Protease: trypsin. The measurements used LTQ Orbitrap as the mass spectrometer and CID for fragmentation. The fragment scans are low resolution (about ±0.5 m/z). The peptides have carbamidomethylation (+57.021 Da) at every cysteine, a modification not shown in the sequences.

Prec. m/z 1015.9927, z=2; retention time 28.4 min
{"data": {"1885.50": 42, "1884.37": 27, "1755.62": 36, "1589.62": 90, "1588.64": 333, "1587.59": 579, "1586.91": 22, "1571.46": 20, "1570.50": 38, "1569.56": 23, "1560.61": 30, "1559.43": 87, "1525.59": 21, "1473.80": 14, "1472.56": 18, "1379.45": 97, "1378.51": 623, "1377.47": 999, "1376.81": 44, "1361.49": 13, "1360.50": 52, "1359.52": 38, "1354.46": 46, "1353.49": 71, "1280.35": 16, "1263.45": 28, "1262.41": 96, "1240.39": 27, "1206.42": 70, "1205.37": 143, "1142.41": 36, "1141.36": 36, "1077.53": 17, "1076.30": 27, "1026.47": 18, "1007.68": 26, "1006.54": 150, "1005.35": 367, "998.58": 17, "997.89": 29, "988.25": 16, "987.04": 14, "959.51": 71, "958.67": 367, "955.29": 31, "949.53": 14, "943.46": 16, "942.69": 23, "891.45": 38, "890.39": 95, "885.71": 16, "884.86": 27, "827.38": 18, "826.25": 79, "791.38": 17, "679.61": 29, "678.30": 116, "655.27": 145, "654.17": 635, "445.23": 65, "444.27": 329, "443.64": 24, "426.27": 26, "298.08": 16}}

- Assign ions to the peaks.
  y4-H2O 426.27; y4 444.27; y4 isotope 445.23; y6 654.17; y6 isotope 655.27; b6 678.30; y8 826.25; y8 isotope 827.38; y17++ 884.86; b8 890.39; b8 isotope 891.45; y9 955.29; y18++ 958.67; b9 1005.35; b9 isotope 1006.54; b10 1076.30; y11 1141.36; b11 1205.37; b11 isotope 1206.42; y12 1240.39; b12 1262.41; b12 isotope 1263.45; y13 1353.49; y13 isotope 1354.46; b13-H2O 1359.52; b13-NH3 1360.50; b13-NH3 isotope 1361.49; b13 1377.47; b13 isotope 1378.51; y15 1525.59; a15 1559.43; b15-H2O 1569.56; b15-NH3 1570.50; b15-NH3 isotope 1571.46; b15 1587.59; b15 isotope 1588.64; b17 1755.62

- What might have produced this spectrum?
  DFSRGDLVDAEGDPIPAEK (99%)

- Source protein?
  Phosphoglucomutase/phosphomannomutase alpha/beta/alpha domain I (Amuc_0155, B2ULV5), residues 570 to 588.

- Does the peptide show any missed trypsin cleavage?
  1; cleavage was missed after R4.